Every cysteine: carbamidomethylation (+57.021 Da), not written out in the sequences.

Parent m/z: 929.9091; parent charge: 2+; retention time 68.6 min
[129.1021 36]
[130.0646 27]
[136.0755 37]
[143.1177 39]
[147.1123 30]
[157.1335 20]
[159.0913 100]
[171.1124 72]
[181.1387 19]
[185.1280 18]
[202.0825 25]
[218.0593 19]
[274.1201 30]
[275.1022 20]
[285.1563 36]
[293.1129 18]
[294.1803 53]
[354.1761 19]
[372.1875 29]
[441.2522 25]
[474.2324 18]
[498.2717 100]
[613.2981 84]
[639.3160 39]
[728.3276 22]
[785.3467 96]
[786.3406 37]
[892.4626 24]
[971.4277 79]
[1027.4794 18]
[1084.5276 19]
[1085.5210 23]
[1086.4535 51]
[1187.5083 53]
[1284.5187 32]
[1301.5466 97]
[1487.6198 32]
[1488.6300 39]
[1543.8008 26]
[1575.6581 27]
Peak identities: 147.1123 is y_1, 294.1803 is y_2, 441.2522 is y_3, 498.2717 is y_4, 613.2981 is y_5, 728.3276 is y_6, 785.3467 is y_7, 971.4277 is y_8, 1086.4535 is y_9, 1187.5083 is y_10, 1301.5466 is y_11, 1487.6198 is y_12, 171.1124 is b_2, 285.1563 is b_3, 372.1875 is b_4, 129.1021 is y_1-18, 1284.5187 is y_11-17, 354.1761 is b_4-18, 143.1177 is a_2, 202.0825 is int NS, 274.1201 is int SW, 159.0913 is W immonium, 1488.6300 is y_12 isotope
Possible identities: {"VANSWNTDWGDN(deam)GFFK": "99%"}
Modified residues: deamidation on N12
Theoretical neutral mass: 1857.7958 Da
Precursor error: +4.2 ppm
Matched intensity: 74%
Bonds covered: 14 of 15
Source protein: Cathepsin B (CTSB, P07858)
Position in protein: 296-311
Organism: Homo sapiens
Observed mass: 1857.804 Da
Residues whose order the peaks leave open: V1-A2

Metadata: Species of origin: Homo sapiens. Dynamic SILAC proteomics measured protein degradation rates in quiescent human primary fibroblasts that were wild type, ATG5 knockout or ATG7 knockout. Cells were labeled with heavy arginine and lysine for 0 to 6 days to compare basal autophagic flux between genotypes. The sample: strain: HCA2-hTert; material: primary fibroblasts; genotype: ATG7 knockout; treatment: heavy SILAC labeling (13C6 Arg, 13C6 Lys); time: 2 days of labeling; medium: SILAC MEM with 15% dialyzed FBS; setting: confluent quiescent culture. Precursors were fragmented using HCD.